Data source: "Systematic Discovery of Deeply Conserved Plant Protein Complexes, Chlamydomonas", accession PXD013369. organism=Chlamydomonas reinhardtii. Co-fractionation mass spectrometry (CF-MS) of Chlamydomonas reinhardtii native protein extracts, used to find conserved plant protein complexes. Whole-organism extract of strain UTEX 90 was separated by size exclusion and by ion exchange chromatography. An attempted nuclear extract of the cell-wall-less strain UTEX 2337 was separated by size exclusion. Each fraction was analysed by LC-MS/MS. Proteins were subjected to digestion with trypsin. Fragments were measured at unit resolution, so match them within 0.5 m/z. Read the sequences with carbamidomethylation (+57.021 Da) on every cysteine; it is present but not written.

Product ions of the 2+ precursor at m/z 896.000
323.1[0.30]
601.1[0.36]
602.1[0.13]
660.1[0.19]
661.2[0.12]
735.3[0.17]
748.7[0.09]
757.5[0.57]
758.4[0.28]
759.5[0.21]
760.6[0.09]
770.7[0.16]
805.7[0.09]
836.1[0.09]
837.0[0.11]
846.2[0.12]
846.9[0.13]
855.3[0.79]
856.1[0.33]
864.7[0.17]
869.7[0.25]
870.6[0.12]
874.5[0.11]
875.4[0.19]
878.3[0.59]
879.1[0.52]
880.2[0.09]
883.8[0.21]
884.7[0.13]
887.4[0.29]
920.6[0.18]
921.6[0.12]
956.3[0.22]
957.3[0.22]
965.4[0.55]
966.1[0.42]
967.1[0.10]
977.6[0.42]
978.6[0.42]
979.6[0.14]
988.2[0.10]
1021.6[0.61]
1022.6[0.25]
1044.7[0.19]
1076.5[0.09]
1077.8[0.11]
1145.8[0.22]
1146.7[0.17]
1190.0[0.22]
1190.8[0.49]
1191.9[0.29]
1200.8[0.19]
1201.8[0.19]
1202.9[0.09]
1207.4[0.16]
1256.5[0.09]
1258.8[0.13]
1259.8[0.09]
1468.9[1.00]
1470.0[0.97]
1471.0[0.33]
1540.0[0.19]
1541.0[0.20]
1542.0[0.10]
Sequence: NHAPIITGLDVGAMLIR (99%)
Elemental formula: C79H135N23O22S
Bonds covered: 6 of 16
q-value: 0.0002
Protein: ATP synthase epsilon chain, chloroplastic (atpE, A0A218N906)
Protein positions: 36-52
Residues whose order the peaks leave open: N1-H2, P4-I5, G8-L9, D10-R17
Explained peaks: 874.5 (y8), 1044.7 (y10), 1145.8 (y11), 1258.8 (y12), 1468.9 (y14), 735.3 (y14²⁺), 1540.0 (y15), 770.7 (y15²⁺), 323.1 (b3), 1146.7 (y11 13C), 1470.0 (y14 13C), 1541.0 (y15 13C)